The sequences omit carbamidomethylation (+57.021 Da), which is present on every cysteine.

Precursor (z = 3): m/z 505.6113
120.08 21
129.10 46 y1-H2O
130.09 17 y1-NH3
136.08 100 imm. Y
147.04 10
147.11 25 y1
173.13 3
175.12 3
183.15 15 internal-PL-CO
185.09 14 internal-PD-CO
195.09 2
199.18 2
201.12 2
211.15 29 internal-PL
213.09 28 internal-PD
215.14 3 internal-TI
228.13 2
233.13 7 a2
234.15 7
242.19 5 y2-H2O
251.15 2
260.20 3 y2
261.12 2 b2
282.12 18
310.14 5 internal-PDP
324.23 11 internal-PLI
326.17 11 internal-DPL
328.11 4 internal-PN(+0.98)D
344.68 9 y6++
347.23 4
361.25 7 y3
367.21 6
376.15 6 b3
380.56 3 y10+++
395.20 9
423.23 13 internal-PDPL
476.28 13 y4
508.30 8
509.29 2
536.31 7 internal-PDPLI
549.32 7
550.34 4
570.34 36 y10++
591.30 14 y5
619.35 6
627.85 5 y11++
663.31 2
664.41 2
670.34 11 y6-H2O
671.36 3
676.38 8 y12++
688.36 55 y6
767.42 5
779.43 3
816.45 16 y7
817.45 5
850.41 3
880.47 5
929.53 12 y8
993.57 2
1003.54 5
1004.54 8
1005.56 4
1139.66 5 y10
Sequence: YPDPLIKPN(+0.98)DTIK - firm, 99%
PTMs: deamidation on N9 | Molecular formula: C70H111N15O22 | Monoisotopic mass: 1513.8028 Da | Precursor mass error: +6.1 ppm | Intensity explained: 76% | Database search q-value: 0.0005 | Stretches of unproven order: P4-L5

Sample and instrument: Sample from Arabidopsis thaliana. Experimental condition: strain: Col-0; genotype: wild type; material: seedlings (cotyledons); treatment: lincomycin; time: 6 days after sowing; extract: soluble protein fraction. The digest was prepared with trypsin. Mass spectrometer used: Q Exactive.